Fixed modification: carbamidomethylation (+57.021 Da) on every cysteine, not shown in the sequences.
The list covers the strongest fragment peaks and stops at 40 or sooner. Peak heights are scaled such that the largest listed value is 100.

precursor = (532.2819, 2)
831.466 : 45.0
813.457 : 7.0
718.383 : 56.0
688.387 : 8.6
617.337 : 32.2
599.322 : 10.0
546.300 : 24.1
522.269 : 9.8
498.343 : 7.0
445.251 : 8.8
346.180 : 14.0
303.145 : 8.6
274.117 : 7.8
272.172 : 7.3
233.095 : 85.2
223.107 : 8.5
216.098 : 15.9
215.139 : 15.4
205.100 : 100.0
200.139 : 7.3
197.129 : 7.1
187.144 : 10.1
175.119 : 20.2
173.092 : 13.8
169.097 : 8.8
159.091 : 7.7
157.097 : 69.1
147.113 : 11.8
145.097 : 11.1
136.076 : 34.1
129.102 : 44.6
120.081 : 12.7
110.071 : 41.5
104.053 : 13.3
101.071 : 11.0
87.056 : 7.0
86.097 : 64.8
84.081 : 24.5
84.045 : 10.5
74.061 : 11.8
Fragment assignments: 175.119 y1, 445.251 y4, 546.300 y5, 617.337 y6, 831.466 y8, 233.095 b2, 346.180 b3, 718.383 b7, 599.322 y6-18, 813.457 y8-18, 74.061 a1, 205.100 a2, 145.097 int TA-28, 173.092 int TA, 187.144 int LT-28, 197.129 int LT-18, 215.139 int LT, 86.097 imm L/I, 87.056 imm N, 104.053 imm M
Candidate: TMLTATVNGR
Estimated probability: 0.99
Modified residues: none; Theoretical neutral mass: 1062.5492 Da; Error: +0.1 ppm; Matched intensity: 61%; Bonds covered: 7 of 9; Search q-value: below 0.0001; Observed mass: 1062.549 Da; Residues whose order the peaks leave open: T1-M2, N8-G9

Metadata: Biological source: Nematostella vectensis. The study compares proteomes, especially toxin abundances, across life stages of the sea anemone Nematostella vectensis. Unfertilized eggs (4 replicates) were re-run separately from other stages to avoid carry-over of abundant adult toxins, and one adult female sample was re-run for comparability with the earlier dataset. Cleaved with trypsin. Fragmentation by HCD; spectra measured on Q Exactive.